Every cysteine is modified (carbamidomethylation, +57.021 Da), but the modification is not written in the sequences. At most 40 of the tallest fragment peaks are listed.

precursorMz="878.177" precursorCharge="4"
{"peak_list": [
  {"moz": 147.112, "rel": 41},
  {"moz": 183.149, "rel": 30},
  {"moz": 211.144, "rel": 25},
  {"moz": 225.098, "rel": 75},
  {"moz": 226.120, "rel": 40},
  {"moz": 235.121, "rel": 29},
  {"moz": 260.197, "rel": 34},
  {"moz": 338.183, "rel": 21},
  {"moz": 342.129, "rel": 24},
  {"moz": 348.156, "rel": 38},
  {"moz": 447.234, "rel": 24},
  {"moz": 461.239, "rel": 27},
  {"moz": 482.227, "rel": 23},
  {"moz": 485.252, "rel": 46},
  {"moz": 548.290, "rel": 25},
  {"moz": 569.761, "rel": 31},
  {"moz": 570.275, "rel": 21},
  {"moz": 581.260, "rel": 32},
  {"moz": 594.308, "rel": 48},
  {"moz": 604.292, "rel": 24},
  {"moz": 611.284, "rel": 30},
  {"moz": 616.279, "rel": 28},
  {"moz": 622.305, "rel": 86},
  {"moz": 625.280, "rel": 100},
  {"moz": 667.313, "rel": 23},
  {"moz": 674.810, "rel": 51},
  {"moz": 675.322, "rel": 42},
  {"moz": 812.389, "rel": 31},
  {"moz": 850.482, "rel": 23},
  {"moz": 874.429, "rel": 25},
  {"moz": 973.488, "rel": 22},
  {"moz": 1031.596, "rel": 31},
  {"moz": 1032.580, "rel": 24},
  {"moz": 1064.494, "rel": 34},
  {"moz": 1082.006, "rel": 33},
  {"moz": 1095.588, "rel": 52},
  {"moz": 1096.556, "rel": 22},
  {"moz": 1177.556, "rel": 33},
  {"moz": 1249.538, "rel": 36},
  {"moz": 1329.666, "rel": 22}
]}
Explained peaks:
147.112 → y_1
260.197 → y_2
1095.588 → y_9
548.290 → y_9 2+
1329.666 → y_11
225.098 → b_2
338.183 → b_3
485.252 → b_4
622.305 → b_5
482.227 → b_8 2+
1064.494 → b_9
1249.538 → b_11
625.280 → b_11 2+
674.810 → b_12 2+
812.389 → b_14 2+
604.292 → b_5-H2O
616.279 → b_11-H2O 2+
1082.006 → b_19-H2O 2+
183.149 → int PL-CO
211.144 → int PL
235.121 → int HP
342.129 → int PED
348.156 → int M[Oxidation]SL
461.239 → int M[Oxidation]SLL
Putative peptide: HSLFHPEDTGQVFQVSHSFPHPLYDM[Oxidation]SLLK (confidence 90%)
Mods: oxidation on M26
Theoretical neutral mass: 3508.6874 Da
Explained intensity: 67%
Bonds covered: 13 of 29
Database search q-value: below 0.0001
Species: Homo sapiens
Precursor neutral mass: 3508.679 Da
Order taken from the database: H1-S2, P6-D8, G10-Q11, F13-Q14, V15-F19, P20-H21, P22-L28

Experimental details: The biological source of the sample is Homo sapiens. Recorded for this sample: material: whole ejaculate; clinical group: healthy normozoospermic fertile. The sample was digested using trypsin. Mass spectrometer used: Q Exactive HF.